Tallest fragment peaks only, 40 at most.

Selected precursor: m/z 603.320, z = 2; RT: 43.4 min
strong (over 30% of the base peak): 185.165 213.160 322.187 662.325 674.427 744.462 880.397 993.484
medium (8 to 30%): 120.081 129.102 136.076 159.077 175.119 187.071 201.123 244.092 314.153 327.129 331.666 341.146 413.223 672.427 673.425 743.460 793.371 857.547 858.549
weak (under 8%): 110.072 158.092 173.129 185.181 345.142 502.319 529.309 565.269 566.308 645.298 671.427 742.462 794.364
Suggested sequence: IVISMPQDFR
Conf.: 0.99
Not ruled out: n/a
PTMs: none | Molecular formula: C54H88N14O15S | Theoretical neutral mass: 1204.6274 Da | Bond coverage: 7 of 9 | From protein: Partitioning defective 6 homolog beta (PARD6B, Q9BYG5) | Location: 131-140 | Taxon: Homo sapiens
What each peak is: 120.08 [immonium F], 158.09 [y1-NH3], 173.13 [internal IS-CO], 175.12 [y1], 185.17 [a2], 201.12 [internal IS], 213.16 [b2], 244.09 [internal QD], 322.19 [y2], 331.67 [y5^2+], 341.15 [internal PQD], 565.27 [y4], 645.30 [y5-NH3], 662.33 [y5], 793.37 [y6], 880.40 [y7], 993.48 [y8]

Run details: The sample was taken from Homo sapiens. MS2 fragmentation method: HCD.